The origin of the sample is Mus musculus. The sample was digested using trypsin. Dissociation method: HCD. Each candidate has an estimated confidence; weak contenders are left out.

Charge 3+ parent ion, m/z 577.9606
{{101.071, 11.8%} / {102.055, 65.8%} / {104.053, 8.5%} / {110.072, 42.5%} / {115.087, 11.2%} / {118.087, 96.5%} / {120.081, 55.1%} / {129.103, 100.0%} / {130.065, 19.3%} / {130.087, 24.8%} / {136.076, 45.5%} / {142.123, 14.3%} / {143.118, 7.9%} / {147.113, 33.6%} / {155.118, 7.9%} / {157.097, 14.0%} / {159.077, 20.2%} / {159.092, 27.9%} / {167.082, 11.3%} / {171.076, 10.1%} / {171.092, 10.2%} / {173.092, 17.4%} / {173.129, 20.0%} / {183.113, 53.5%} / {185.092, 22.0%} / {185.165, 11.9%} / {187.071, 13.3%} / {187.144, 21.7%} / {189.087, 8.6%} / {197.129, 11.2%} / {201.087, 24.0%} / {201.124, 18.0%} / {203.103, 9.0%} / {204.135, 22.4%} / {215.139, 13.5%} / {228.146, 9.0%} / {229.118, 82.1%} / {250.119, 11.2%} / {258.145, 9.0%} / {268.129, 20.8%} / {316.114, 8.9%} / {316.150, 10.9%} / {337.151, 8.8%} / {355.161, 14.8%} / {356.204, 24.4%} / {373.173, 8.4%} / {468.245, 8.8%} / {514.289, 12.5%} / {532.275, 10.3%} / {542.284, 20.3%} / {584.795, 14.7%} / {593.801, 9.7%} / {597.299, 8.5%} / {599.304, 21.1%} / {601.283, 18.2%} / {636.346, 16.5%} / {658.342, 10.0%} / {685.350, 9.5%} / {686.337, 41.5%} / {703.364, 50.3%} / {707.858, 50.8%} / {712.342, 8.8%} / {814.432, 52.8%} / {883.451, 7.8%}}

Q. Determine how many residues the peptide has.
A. Residues: 16.

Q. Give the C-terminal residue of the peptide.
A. The residue is valine (V).

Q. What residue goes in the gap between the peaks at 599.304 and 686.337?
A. The step is 87.033; serine (S) has residue mass 87.032 and matches it.

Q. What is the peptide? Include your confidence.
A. RAQWGSKPSTSLDAEV - 0.99

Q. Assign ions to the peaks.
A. 101.071: immonium Q; 102.055: immonium E; 118.087: y_1; 159.092: immonium W; 228.146: b_2; 229.118: y_2-H2O; 316.114: internal-DAE; 316.150: internal-SLD; 356.204: b_3; 373.173: internal-PSTS; 514.289: a_4; 542.284: b_4; 584.795: b_11-H2O^2+; 593.801: b_11^2+; 599.304: b_5; 601.283: internal-PSTSLD; 658.342: a_6; 686.337: b_6; 707.858: b_13^2+; 814.432: b_7

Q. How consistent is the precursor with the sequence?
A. The expected m/z is 577.9602, making the error +0.7 ppm.